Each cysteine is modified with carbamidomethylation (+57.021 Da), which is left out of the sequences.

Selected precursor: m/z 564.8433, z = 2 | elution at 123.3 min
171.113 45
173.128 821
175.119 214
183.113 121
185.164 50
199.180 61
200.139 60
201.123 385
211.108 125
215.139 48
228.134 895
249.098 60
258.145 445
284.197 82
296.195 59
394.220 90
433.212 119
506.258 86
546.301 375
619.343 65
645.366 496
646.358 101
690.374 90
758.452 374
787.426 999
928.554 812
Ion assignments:
175.119  y1+ +R
433.212  y4+ +SGN
546.301  y5+ +I
645.366  y6+ +V
758.452  y7+ +L
928.554  y9+ +GL
201.123  b2+ +TV
258.145  b3+ +G
183.113  b2-H2O+
173.128  a2+
171.113  internal-GL
284.197  internal-GLL
Plausible peptides:
#1 TVGLLVISGNR (strong)
PTMs: none
Error: +5.1 ppm
Matched intensity: 61%
Cleavages seen: 7 of 10
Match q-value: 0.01
Observed mass: 1127.672 Da
Order not fixed by the main ion series: T1-V2, S8-N10

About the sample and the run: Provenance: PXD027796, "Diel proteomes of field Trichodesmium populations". The sample: organism: Trichodesmium; material: colonies of mixed morphology; setting: open ocean surface, subtropical Atlantic; extract: SDS protein extract, tryptic digest. Proteins were digested with trypsin. Instrument used: Q Exactive HF.